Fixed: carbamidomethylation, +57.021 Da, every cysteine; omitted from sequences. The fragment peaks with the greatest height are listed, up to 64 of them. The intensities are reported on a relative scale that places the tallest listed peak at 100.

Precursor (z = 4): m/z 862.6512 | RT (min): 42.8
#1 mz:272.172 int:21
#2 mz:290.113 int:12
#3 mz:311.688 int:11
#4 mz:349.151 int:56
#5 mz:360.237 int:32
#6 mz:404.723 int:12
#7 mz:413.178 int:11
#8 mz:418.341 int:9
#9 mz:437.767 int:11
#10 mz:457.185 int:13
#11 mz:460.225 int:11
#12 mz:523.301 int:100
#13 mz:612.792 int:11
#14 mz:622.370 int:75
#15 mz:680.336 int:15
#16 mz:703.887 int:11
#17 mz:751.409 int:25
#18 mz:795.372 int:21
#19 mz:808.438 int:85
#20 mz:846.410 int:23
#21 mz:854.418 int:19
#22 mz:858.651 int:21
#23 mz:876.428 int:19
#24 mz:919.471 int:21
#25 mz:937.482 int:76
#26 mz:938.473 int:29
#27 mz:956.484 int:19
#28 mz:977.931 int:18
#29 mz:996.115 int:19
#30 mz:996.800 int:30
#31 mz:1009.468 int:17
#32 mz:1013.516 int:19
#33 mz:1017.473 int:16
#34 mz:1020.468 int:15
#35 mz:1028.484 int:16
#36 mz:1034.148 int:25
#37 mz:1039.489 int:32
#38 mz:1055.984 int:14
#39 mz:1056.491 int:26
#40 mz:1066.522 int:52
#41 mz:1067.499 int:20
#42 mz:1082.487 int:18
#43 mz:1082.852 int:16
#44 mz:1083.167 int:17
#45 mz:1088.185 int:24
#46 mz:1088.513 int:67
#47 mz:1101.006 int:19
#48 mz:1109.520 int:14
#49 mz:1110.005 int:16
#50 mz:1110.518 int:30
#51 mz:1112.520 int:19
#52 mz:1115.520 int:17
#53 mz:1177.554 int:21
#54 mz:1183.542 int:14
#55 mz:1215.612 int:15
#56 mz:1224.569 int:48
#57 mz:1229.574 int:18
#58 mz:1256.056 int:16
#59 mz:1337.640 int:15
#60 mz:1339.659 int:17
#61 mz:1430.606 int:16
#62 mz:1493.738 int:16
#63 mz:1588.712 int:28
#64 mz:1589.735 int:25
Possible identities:
  NAYLNYRDVDIGVNDHGTNSYEEGEVYGRK | very high, 99%
Elemental formula: C148H219N43O53; Share of listed intensity explained: 60%; Cleavages seen: 17 of 29; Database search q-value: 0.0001; Measured neutral mass: 3446.576 Da
Peak identities: y3 = 360.237, y4 = 523.301, y5 = 622.370, y5^2+ = 311.688, y6 = 751.409, y7 = 808.438, y7^2+ = 404.723, y8 = 937.482, y9 = 1066.522, y10 = 1229.574, y14 = 1588.712, y17^2+ = 977.931, y19^2+ = 1055.984, y20^2+ = 1112.520, y26^3+ = 996.115, y28^3+ = 1088.185, b3 = 349.151, b9 = 1109.520, b10 = 1224.569, b10^2+ = 612.792, b11 = 1337.640, b13 = 1493.738, b18^2+ = 1009.468, b20^2+ = 1110.005, b22^2+ = 1256.056, y8-H2O = 919.471, b20-H2O^2+ = 1101.006, y19^2+ isotope = 1056.491, y28^3+ isotope = 1088.513

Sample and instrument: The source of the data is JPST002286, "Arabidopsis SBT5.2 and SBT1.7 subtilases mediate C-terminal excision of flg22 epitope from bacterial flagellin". Conditions of this sample: organism: Arabidopsis thaliana; strain: Columbia; material: submerged culture medium; genotype: wild type; medium: B5 liquid medium with 1% sucrose; extract: Lys-C/trypsin digest. The digest was prepared with trypsin. Run on Q Exactive, fragmented with HCD.